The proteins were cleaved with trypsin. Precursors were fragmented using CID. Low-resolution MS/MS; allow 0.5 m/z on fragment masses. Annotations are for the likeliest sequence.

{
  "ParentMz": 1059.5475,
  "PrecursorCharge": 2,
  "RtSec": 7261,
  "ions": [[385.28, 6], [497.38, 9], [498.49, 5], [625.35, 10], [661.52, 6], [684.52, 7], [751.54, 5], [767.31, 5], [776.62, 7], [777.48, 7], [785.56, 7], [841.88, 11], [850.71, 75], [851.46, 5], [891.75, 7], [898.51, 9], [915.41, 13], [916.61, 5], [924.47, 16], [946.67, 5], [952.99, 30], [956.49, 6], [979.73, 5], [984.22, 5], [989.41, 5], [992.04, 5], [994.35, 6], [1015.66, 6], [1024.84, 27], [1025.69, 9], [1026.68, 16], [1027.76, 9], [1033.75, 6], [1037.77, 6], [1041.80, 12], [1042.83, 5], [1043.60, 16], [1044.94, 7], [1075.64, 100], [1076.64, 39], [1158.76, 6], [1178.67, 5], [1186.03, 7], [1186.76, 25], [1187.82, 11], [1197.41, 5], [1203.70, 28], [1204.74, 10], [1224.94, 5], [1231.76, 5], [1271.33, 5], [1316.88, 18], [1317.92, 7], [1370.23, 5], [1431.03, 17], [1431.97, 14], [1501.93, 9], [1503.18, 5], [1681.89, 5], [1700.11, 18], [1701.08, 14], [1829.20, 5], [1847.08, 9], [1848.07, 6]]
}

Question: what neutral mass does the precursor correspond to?
2117.080 Da, the result of (m/z minus 1.00728) times 2.

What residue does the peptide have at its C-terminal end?
R (arginine).

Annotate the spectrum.
385.28  y3 +LPR
661.52  y5 +YL
776.62  y6 +D
891.75  y7 +D
1075.64  y9 +PS
1203.70  y10 +Q
1316.88  y11 +I
1431.03  y12 +N
1501.93  y13 +A
751.54  y13^2
1700.11  y15 +PT
850.71  y15^2
1043.60  b10
1186.76  y10-17
1681.89  y15-18
785.56  b8-17
898.51  b9-17
1026.68  b10-17
1015.66  a10
915.41  b9 or y16-18^2
1847.08  y16 or b17
1027.76  b10-17 M+1
1076.64  y9 M+1
1187.82  y10-17 M+1
1204.74  y10 M+1
1317.92  y11 M+1
1431.97  y12 M+1
1701.08  y15 M+1

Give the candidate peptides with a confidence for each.
  TIGFPTANIQPSDDYLLPR [99%]

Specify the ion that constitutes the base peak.
Peak at m/z 1075.64, assigned y9: the last 9 residues (PSDDYLLPR), charge 1+.

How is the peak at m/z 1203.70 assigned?
m/z 1203.70: y10, the last 10 residues (QPSDDYLLPR), charge 1+.